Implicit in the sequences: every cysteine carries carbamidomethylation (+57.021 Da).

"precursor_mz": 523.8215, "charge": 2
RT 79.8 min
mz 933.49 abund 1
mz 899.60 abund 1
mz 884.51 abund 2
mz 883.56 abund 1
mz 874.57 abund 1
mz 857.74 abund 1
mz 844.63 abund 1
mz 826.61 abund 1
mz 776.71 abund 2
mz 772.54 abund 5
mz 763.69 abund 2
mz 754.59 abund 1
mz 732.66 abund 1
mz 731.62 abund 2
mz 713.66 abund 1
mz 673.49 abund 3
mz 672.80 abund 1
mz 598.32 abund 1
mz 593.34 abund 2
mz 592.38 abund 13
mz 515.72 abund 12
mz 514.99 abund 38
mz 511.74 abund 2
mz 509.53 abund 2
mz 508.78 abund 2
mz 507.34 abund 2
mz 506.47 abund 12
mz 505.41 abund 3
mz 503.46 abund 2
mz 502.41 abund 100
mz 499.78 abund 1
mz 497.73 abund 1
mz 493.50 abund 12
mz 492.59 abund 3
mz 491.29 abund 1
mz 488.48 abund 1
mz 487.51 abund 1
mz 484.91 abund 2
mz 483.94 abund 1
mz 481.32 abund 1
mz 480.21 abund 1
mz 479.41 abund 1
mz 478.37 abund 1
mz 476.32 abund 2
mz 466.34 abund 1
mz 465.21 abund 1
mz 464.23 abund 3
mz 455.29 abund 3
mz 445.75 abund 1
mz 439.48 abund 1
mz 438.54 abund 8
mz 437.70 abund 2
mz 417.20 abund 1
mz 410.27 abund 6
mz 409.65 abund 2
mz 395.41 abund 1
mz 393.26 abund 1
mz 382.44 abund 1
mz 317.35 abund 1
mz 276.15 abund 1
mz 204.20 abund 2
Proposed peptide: (carb)-LGLKAGFIGK
Confidence: low
Runners-up: LGLK(carb)AGFIGK [low]
Precursor neutral mass: 1045.628 Da
Interpreted peaks (first sequence):
- 514.99: prec-H2O^2
- 592.38: y6
- 515.72: prec-NH3^2
- 464.23: y4
- 455.29: b4
- 204.20: y2
- 593.34: y6 isotope
- 465.21: y4 isotope

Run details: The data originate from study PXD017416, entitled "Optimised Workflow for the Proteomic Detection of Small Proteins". Sample origin: Bacillus subtilis subsp. subtilis str. 168. Cells sonicated; optional small-protein enrichment on 8.5 nm pore styrene-divinylbenzene resin; TCEP/iodoacetamide; digestion with trypsin, Lys-C or Arg-C (RapiGest in main experiment); C18 tips; nanoLC C18 20 cm; top20 CID on Orbitrap Elite or top10 HCD on Q Exactive. Conditions of this sample: strain: 168 trp+; material: cells; extract: Lys-C digest; method: LTQ Orbitrap Elite, CID. Peptides were generated by digestion with trypsin. Fragmentation technique: CID. Fragment masses are of low resolution, good to about 0.5 m/z.